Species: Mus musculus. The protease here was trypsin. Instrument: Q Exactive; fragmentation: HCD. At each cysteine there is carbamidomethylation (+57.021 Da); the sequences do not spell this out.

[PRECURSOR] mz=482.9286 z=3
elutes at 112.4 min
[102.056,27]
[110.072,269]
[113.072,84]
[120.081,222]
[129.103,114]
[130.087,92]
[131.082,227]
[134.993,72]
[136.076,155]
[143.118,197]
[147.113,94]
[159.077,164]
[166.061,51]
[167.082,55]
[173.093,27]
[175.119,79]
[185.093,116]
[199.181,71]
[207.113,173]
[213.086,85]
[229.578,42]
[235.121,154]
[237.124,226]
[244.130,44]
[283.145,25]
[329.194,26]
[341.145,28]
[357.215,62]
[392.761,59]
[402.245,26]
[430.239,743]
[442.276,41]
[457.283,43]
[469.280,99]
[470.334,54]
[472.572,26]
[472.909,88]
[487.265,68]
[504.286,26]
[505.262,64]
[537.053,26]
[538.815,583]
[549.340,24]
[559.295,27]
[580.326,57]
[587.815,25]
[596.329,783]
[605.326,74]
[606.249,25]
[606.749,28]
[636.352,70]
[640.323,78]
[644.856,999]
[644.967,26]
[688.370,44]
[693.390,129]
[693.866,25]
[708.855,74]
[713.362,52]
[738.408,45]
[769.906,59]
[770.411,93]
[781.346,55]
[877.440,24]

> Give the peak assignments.
y1 175.119
y3 402.245
y6 2+ 392.761
y7 2+ 457.283
y8 2+ 538.815
y9 2+ 596.329
y10 2+ 644.856
y10 3+ 430.239
y11 2+ 688.370
b2 159.077
y9-NH3 2+ 587.815
a2 131.082
internal SP-H2O 167.082
internal SP 185.093
internal PD 213.086
immonium E 102.056
immonium Y 136.076

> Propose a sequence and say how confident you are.
ASPDYERIINLR, almost certain